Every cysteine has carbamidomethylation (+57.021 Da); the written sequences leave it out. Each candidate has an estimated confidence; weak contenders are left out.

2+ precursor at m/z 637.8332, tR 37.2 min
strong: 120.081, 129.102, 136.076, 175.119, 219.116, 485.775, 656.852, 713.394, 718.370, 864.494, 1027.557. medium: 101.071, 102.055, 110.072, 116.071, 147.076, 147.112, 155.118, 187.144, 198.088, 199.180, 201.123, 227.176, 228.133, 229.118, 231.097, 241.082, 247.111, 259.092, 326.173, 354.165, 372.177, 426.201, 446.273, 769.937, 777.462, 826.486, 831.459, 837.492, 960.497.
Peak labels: 101.071 = a1; 102.055 = imm E; 120.081 = imm F; 175.119 = y1; 198.088 = b2-H2O; 426.201 = b4-H2O; 718.370 = y6; 831.459 = y7; 960.497 = y8
Top hit: QSVEIPFMPAR, probable, 90%
PTMs: none | Elemental formula: C57H91N15O16S | Monoisotopic mass: 1273.6489 Da | Bonds covered: 4 of 10 | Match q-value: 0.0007

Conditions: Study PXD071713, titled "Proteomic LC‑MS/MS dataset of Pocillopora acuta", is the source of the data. The origin of the sample is Pocillopora acuta. Recorded for this sample: material: whole larvae (pool of 10); time: stage 4 settler. The protease here was trypsin. Mass spectrometer: Q Exactive HF. Fragmentation method: HCD.